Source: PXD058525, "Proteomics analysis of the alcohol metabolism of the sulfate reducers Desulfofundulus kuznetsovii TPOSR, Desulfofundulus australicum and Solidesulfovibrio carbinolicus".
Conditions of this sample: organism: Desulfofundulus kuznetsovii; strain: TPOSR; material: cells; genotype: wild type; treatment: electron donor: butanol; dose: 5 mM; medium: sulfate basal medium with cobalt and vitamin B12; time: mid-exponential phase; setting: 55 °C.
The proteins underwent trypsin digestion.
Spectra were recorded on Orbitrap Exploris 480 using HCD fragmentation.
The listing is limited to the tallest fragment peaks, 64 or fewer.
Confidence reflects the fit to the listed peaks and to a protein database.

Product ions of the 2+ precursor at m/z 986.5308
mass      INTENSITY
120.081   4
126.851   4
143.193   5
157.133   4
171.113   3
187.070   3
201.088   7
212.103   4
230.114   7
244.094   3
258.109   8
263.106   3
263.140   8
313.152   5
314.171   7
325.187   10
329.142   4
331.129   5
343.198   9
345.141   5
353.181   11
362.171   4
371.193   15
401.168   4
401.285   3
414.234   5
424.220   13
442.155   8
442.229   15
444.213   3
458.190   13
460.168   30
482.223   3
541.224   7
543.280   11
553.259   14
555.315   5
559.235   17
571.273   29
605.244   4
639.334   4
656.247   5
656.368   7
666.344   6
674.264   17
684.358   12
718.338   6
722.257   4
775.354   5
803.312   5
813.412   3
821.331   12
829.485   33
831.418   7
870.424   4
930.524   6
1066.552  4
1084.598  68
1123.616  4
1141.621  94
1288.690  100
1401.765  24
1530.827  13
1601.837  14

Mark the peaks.
120.081 -> imm F, 171.113 -> internal GI, 201.088 -> b2, 212.103 -> internal GPG, 230.114 -> a3, 258.109 -> b3, 313.152 -> internal GPGT, 314.171 -> internal IAE, 343.198 -> a4, 353.181 -> b4-18, 371.193 -> b4, 401.285 -> y3, 414.234 -> a5, 424.220 -> b5-18, 442.229 -> b5, 543.280 -> a6, 553.259 -> b6-18, 571.273 -> b6, 666.344 -> b7-18, 684.358 -> b7, 813.412 -> b8-18, 829.485 -> y7, 831.418 -> b8, 870.424 -> b9-18, 930.524 -> y8, 1084.598 -> y10, 1123.616 -> y11-18, 1141.621 -> y11, 1288.690 -> y12, 1401.765 -> y13, 1530.827 -> y14, 1601.837 -> y15

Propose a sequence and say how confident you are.
EAGIAEIFGPGTPTTEIIR
Reliability: 0.90

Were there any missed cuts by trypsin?
No missed cleavages.

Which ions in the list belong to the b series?
b2, b3, b4, b5, b6, b7 and b8.